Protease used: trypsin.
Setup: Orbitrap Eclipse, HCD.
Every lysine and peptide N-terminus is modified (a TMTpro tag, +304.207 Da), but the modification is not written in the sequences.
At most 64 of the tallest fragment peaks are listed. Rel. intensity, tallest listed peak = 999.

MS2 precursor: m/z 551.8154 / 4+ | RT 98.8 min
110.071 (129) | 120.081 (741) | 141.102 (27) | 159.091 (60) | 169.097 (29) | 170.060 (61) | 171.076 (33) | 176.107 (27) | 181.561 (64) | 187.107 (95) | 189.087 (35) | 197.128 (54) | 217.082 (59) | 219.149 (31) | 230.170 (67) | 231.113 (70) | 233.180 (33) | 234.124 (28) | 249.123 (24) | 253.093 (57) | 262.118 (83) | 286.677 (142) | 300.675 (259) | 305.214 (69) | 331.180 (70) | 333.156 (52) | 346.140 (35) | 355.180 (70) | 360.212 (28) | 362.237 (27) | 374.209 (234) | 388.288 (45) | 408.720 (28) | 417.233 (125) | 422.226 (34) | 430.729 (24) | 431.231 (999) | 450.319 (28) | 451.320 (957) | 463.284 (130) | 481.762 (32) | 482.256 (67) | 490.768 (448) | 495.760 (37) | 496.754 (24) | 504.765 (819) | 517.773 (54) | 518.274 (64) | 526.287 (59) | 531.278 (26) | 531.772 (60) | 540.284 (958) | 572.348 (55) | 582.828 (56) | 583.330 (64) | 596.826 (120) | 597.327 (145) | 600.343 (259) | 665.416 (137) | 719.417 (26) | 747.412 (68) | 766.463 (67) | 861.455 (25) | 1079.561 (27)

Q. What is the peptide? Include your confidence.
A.
  GTHFNFAIVFTDVK, probability 99%

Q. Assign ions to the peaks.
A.
- 451.32: y1+ +K
- 665.42: y3+ +DV
- 766.46: y4+ +T
- 362.24: b1+ +G
- 463.28: b2+ +T
- 600.34: b3+ +H
- 300.68: b3++
- 747.41: b4+ +F
- 374.21: b4++
- 861.46: b5+ +N
- 431.23: b5++
- 504.77: b6++ +F
- 1079.56: b7+ +A
- 540.28: b7++
- 596.83: b8++ +I
- 422.23: b5-H2O++
- 495.76: b6-H2O++
- 531.28: b7-H2O++
- 531.77: b7-NH3++
- 572.35: a3+
- 719.42: a4+
- 189.09: internal TD-CO
- 217.08: internal TD
- 231.11: internal FT-H2O
- 234.12: internal FN-CO
- 249.12: internal FT
- 262.12: internal FN
- 333.16: internal NFA
- 110.07: immonium H
- 120.08: immonium F
- 305.21: tag ion
- 597.33: b8++ isotope

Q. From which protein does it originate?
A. Histone deacetylase complex subunit SAP18 (SAP18, O00422), residues 84 to 97.